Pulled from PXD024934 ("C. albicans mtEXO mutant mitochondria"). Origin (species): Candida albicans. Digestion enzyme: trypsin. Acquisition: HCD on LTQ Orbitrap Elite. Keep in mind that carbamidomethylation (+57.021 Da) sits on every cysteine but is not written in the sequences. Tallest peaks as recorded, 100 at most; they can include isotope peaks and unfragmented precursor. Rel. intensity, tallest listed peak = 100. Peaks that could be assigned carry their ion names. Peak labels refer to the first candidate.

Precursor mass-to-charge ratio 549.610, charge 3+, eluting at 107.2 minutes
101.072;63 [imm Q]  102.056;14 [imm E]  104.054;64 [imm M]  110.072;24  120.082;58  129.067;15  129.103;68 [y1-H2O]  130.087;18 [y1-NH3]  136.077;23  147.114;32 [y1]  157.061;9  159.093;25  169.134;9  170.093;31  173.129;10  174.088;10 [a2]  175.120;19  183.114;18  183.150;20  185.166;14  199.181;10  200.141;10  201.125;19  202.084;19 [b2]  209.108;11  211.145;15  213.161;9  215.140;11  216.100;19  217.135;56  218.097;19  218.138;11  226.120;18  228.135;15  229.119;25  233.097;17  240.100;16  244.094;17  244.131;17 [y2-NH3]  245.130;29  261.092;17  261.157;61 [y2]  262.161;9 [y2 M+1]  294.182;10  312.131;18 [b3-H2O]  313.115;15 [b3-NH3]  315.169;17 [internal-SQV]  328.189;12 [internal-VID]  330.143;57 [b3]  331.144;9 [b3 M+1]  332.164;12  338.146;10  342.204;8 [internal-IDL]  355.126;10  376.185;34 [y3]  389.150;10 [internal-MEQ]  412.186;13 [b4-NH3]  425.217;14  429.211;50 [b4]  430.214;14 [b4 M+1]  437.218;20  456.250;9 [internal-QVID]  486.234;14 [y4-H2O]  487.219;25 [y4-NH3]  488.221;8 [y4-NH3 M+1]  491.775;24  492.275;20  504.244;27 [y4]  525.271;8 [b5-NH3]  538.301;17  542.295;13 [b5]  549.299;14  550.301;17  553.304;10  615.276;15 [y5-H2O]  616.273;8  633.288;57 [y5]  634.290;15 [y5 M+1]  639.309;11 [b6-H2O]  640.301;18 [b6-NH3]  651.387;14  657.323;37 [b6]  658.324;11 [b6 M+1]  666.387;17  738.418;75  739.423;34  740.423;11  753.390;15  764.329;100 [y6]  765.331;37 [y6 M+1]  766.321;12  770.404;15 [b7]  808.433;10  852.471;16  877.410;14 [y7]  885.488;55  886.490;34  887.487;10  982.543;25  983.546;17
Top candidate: NSQVIDLIMEQDNK
Reliability: 0.99
Molecular formula: C68H115N19O26S; Backbone bonds with an ion: 12 of 13; Protein: Fumarate reductase (OSM2, Q5AKX2); Residues whose order the peaks leave open: N1-S2